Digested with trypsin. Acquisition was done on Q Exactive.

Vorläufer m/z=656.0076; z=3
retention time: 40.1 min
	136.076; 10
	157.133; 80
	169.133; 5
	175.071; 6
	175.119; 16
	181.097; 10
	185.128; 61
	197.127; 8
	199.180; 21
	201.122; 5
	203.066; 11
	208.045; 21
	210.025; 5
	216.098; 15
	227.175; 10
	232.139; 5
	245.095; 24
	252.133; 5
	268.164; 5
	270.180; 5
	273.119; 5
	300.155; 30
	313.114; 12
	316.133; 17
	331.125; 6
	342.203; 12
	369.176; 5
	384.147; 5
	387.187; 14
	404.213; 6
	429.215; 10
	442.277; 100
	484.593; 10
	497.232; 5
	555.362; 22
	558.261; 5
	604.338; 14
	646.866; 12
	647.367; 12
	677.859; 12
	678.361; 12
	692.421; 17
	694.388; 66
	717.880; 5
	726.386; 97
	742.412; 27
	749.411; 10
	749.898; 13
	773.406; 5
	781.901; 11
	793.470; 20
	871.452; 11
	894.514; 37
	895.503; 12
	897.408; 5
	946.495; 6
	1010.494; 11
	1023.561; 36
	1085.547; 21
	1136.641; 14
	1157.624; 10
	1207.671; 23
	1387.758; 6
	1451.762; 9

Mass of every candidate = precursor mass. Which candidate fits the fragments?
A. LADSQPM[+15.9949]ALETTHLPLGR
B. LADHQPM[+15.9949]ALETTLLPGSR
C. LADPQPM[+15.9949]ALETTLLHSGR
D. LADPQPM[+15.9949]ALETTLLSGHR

A, i.e. LADSQPM[+15.9949]ALETTHLPLGR.

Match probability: 99%
Ions assigned: 175.119 = y1+; 232.139 = y2+; 442.277 = y4+; 555.362 = y5+; 692.421 = y6+; 793.470 = y7+; 894.514 = y8+; 1023.561 = y9+; 1136.641 = y10+; 1207.671 = y11+; 604.338 = y11++; 677.859 = y12++; 1451.762 = y13+; 726.386 = y13++; 185.128 = b2+; 300.155 = b3+; 387.187 = b4+; 694.388 = y13-CH4SO++; 717.880 = y13-NH3++; 781.901 = y14-NH3++; 369.176 = b4-H2O+; 497.232 = b5-H2O+; 157.133 = a2+; 175.071 = internal DS-CO; 203.066 = internal DS; 216.098 = internal SQ; 245.095 = internal PM[+15.9949]; 268.164 = internal PLG; 313.114 = internal DSQ-H2O; 316.133 = internal PM[+15.9949]A; 331.125 = internal DSQ; 429.215 = internal PM[+15.9949]AL; 558.261 = internal PM[+15.9949]ALE; 678.361 = y12++ isotope
Likely co-fragmented peptide: ILDVEPANELAK (2+, m/z 656.36): 227.175 = b2+; 342.203 = b3+; 742.412 = y7+; 871.452 = y8+; 1085.547 = y10+